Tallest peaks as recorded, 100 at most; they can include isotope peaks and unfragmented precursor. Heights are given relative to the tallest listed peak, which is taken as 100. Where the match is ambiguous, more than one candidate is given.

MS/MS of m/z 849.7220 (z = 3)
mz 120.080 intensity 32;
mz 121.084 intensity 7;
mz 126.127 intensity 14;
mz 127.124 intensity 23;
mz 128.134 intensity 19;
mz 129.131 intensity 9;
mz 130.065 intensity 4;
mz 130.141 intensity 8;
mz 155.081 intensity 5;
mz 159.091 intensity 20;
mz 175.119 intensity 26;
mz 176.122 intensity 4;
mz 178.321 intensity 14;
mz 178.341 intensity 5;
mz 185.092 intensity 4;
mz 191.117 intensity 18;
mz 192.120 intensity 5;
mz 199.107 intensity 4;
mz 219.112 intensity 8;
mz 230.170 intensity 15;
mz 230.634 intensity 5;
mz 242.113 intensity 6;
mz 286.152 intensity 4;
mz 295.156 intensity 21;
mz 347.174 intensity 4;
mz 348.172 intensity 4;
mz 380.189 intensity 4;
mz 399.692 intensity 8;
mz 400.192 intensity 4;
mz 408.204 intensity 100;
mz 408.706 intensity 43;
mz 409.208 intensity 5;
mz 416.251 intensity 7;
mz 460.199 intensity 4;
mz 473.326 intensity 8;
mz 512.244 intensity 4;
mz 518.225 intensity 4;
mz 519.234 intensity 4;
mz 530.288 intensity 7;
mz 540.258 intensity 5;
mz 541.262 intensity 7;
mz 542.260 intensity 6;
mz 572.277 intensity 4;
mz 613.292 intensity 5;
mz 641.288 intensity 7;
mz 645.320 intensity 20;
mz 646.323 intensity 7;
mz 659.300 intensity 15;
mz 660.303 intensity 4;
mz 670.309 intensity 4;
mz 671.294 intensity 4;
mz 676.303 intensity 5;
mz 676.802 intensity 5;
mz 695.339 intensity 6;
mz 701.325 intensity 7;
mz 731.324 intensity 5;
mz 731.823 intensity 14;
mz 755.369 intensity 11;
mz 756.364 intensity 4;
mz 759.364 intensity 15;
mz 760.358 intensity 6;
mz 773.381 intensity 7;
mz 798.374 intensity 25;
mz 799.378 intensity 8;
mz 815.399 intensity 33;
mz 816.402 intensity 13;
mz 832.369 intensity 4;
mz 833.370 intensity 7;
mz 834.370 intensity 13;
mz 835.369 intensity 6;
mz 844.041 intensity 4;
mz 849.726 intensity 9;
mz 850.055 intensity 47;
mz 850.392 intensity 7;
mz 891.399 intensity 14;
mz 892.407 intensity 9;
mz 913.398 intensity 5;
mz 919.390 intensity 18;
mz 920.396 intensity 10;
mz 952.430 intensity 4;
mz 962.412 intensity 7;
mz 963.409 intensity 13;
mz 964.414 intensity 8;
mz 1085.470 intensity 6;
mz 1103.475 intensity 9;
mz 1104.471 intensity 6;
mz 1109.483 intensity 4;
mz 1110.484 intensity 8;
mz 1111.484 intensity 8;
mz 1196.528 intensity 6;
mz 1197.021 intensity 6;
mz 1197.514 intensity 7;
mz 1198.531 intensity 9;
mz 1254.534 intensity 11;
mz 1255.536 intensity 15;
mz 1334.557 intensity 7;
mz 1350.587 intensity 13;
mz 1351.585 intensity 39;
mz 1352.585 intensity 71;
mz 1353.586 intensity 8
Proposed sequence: (tmt)-WNDNC(cam)PSWNTIDPEERER
Conf.: 99%
Mass error: -0.2 ppm; Matched intensity: 50%; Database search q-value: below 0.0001; Protein match: Calpain-2 catalytic subunit (CAPN2, P17655); Location: 297-314; Organism: Homo sapiens; Precursor neutral mass: 2546.144 Da; Order not fixed by the main ion series: P6-S7, W8-D12, P13-E14, R16-E17
Identified fragments: 126.13 = reporter, 127.12 = reporter, 128.13 = reporter, 129.13 = reporter, 130.14 = reporter, 159.09 = Imm-W, 175.12 = y1, 176.12 = y1 isotope, 230.17 = whole tag, 230.63 = y3++, 286.15 = y2-H2O, 295.16 = y4++, 399.69 = y6-NH3++, 400.19 = y6-NH3++ isotope, 408.20 = y6++, 408.71 = y6++ isotope, 409.21 = y6++ 2nd isotope, 416.25 = b1, 512.24 = int. PEER, 530.29 = b2, 572.28 = y4-NH3, 641.29 = int. PEERE, 645.32 = b3, 646.32 = b3 isotope, 701.33 = y5-NH3, 759.36 = b4, 798.37 = y6-NH3, 799.38 = y6-NH3 isotope, 815.40 = y6, 816.40 = y6 isotope, 844.04 = prec-NH3+++, 849.73 = prec+++, 891.40 = a5, 892.41 = a5 isotope, 913.40 = y7-NH3, 919.39 = b5, 920.40 = b5 isotope, 1085.47 = b7-H2O, 1103.48 = b7, 1104.47 = b7 isotope

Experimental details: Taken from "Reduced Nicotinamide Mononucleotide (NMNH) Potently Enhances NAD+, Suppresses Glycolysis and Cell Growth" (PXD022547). Sample origin: Homo sapiens. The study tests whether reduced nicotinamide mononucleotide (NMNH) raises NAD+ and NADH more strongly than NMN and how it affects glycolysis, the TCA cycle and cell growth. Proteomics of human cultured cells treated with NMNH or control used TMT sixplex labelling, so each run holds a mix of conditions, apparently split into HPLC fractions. Sample details: material: cultured cells. The peptides come from proteins digested with trypsin. Recorded with HCD fragmentation (instrument: Orbitrap Fusion Lumos).